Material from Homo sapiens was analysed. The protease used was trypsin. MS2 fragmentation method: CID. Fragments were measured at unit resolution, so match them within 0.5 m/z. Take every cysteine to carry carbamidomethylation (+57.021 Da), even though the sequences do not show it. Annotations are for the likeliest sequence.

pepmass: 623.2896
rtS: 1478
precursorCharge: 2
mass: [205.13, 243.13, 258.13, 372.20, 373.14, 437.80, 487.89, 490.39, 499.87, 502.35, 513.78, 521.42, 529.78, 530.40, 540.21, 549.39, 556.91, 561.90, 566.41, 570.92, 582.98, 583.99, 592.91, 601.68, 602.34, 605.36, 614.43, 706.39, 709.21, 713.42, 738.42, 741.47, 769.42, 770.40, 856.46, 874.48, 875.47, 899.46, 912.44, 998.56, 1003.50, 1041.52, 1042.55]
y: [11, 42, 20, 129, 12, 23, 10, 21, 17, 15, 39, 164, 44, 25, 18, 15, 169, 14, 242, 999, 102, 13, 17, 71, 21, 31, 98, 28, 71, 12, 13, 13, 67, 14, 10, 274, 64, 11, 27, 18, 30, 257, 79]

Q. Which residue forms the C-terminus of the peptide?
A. S, serine.

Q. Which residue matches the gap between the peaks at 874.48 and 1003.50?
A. The gap comes to 129.02. The residue that fits is glutamate (E), residue mass 129.04.

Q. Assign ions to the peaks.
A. 205.13 -> y2, 490.39 -> y4, 706.39 -> y6, 874.48 -> y8, 437.80 -> y8++, 1003.50 -> y9, 566.41 -> y11++, 243.13 -> b3, 372.20 -> b4, 912.44 -> b9, 1041.52 -> b10, 521.42 -> b10++, 570.92 -> b11++, 602.34 -> y5-NH3, 614.43 -> prec-H2O++, 373.14 -> b4 iso1, 875.47 -> y8 iso1, 1042.55 -> b10 iso1

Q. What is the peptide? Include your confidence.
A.
1) (carb)-AGAEPASEREVS (90%)

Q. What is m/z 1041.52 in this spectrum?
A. m/z 1041.52 = b10; the first 10 residues (AGAEPASERE), charge 1+.

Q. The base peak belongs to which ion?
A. It is b11++ at m/z 570.92: the first 11 residues (AGAEPASEREV), charge 2+.